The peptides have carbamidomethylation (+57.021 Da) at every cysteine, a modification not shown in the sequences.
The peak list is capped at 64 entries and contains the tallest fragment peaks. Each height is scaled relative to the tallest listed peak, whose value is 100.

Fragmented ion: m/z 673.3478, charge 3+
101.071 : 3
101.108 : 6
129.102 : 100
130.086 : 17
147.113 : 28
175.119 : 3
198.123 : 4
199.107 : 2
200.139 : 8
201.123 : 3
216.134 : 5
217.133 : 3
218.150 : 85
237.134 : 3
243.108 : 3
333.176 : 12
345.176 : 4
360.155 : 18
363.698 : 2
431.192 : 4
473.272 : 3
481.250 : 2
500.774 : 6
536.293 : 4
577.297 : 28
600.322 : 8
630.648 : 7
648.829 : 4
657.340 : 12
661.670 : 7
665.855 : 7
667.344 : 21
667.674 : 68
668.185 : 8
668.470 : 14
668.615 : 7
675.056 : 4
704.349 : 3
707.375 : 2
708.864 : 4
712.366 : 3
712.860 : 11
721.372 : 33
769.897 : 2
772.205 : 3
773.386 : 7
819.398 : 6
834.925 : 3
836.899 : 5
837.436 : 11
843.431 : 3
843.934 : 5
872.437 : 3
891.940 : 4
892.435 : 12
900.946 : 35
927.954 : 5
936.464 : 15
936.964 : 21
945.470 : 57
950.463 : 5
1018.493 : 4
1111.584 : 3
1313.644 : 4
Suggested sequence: KSEKERIEAQNQPFDAK
Confidence: confident
Modifications: none
Precursor mass error: -0.6 ppm
Matched intensity: 89%
Bonds covered: 14 of 16
Source protein: Myosin-3 (MYH3, P11055)
Neutral mass: 2017.022 Da
Interpreted peaks: 101.07 imm Q, 101.11 a1, 129.10 y1-H2O, 130.09 y1-NH3, 147.11 y1, 198.12 b2-H2O, 199.11 b2-NH3, 200.14 y2-H2O, 201.12 y2-NH3, 216.13 b2, 218.15 y2, 243.11 int(QN), 333.18 y3, 345.18 b3, 360.16 int(PFD), 431.19 int(PFDA), 473.27 b4, 500.77 b8++, 536.29 b9++, 577.30 y5, 600.32 b10++, 630.65 y16+++, 648.83 b11-NH3++, 657.34 b11++, 667.34 p-H2O+++, 667.67 p-NH3+++, 708.86 y12++, 712.37 b12-H2O++, 712.86 b12-NH3++, 721.37 b12++, 769.90 b13++, 773.39 y13++, 819.40 y7, 834.93 b14-NH3++, 837.44 y14++, 843.43 b14++, 843.93 b14++ isotope, 891.94 b15-H2O++, 892.44 b15-NH3++, 900.95 b15++, 927.95 b16-NH3++, 936.46 b16++, 936.96 y16-NH3++, 945.47 y16++, 1018.49 y9

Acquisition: Material from Homo sapiens was analysed. Enzyme: trypsin. Precursors were fragmented using HCD.